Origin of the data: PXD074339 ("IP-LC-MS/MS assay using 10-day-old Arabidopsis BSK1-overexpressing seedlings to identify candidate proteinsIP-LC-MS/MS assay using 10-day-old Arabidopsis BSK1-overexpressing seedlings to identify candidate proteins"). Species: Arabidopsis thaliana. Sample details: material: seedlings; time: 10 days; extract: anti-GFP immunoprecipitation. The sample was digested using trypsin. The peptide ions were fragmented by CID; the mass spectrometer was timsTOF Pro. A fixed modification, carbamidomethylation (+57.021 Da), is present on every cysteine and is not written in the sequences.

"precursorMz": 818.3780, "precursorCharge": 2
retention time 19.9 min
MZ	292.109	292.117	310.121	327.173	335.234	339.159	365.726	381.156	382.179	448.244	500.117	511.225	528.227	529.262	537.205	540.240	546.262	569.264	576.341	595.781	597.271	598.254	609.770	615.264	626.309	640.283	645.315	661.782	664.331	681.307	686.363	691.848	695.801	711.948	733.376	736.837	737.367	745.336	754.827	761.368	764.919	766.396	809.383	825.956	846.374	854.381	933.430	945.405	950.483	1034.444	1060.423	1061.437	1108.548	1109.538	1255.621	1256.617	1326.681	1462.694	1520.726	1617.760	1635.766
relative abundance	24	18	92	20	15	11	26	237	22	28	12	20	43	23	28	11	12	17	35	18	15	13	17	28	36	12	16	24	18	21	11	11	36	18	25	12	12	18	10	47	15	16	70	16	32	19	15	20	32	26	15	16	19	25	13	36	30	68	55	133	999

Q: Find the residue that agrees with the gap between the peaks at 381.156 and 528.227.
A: A gap of 147.071 fits phenylalanine (F), residue mass 147.068.

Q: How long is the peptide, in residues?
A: Length: 15 residues.

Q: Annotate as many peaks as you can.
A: [(292.109, "b3-H2O"), (310.121, "b3"), (381.156, "b4"), (448.244, "y4"), (528.227, "b5"), (546.262, "y10-NH3++"), (576.341, "y5"), (615.264, "b6"), (695.801, "b13++"), (745.336, "b14++"), (809.383, "precursor-H2O++"), (933.430, "y8-NH3"), (945.405, "b9"), (950.483, "y8"), (1060.423, "b10"), (1108.548, "y10"), (1255.621, "y11"), (1326.681, "y12"), (1520.726, "y14"), (1635.766, "precursor")]

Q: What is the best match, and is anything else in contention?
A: DGHAFSACVDKDSVK
P(correct): 0.99

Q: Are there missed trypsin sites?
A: Cleavage did not occur after K11; the total is 1.